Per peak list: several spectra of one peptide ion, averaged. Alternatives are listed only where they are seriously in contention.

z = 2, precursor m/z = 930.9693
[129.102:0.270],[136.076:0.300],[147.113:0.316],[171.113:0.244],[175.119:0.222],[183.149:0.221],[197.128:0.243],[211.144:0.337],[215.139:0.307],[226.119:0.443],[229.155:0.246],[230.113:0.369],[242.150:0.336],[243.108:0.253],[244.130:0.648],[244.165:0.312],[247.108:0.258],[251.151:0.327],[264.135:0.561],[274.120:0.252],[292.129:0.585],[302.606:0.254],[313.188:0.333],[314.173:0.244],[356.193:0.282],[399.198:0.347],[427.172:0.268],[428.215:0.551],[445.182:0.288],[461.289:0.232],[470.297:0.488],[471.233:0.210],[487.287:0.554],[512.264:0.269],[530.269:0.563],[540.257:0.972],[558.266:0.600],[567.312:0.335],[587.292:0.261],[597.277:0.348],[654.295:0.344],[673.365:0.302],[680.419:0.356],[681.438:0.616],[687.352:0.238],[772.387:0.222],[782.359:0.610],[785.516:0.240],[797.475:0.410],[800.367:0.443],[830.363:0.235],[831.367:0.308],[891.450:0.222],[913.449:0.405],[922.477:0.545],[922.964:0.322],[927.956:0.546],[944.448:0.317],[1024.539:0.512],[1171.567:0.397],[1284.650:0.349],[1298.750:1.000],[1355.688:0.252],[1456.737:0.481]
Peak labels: 129.102 y1-H2O+, 136.076 immonium Y, 147.113 y1+, 244.130 y2-H2O+, 264.135 a2+, 274.120 b2-H2O+, 292.129 b2+, 399.198 y3+, 673.365 b6-NH3+, 830.363 y6+, 922.477 prec-NH3++, 922.964 prec-NH3++ 13C, 1171.567 y9+, 1284.650 y10+, 1355.688 y11+, 1456.737 y12+
Peptide candidates:
- QYITALN[Deamidated]IIHYMHDK 0.99
PTMs: deamidation on N7
Molecular formula: C85H129N21O24S
Theoretical neutral mass: 1859.9240 Da
Stretches of unproven order: Q1-Y2, N7-I9, H10-M12, H13-D14

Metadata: Species sampled: Escherichia coli. These are HCD spectra.